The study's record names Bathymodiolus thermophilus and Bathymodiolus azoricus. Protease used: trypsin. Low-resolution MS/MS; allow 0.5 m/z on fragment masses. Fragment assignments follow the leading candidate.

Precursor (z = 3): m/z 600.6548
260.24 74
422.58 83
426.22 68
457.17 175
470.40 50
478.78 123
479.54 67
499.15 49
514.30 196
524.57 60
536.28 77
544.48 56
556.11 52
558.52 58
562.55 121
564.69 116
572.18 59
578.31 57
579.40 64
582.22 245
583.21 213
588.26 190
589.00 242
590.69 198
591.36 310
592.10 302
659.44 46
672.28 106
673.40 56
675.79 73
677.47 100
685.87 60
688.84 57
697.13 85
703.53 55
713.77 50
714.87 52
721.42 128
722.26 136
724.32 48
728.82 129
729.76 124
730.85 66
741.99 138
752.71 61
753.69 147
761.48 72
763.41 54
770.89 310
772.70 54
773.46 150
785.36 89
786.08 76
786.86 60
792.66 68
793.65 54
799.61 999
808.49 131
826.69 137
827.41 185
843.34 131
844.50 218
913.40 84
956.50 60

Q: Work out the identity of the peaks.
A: 260.24 y_2; 422.58 b_8^2 or y_8^2; 478.78 b_9^2; 514.30 b_10^2; 558.52 y_5; 564.69 b_11^2; 672.28 y_6; 673.40 y_6 13C; 685.87 b_13^2; 721.42 b_14^2; 770.89 b_15^2; 773.46 y_7; 799.61 y_15-H2O^2; 808.49 y_15^2; 827.41 b_16^2 or y_8-NH3; 843.34 b_8; 844.50 y_8; 956.50 b_9

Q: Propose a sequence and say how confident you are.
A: AIDESAQQIATNQAVLK
How sure: 99%

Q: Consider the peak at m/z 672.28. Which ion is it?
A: The peak at m/z 672.28 is assigned to y_6, which represents the last 6 residues (NQAVLK), charge 1+.

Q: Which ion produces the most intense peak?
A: Assignment for m/z 799.61: y_15-H2O^2, i.e. the last 15 residues (DESAQQIATNQAVLK), charge 2+ after loss of water.

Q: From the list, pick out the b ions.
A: b8, b9, b10, b11, b13, b14 and b15.

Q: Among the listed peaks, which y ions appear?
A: y2, y5, y6, y7, y8 and y15.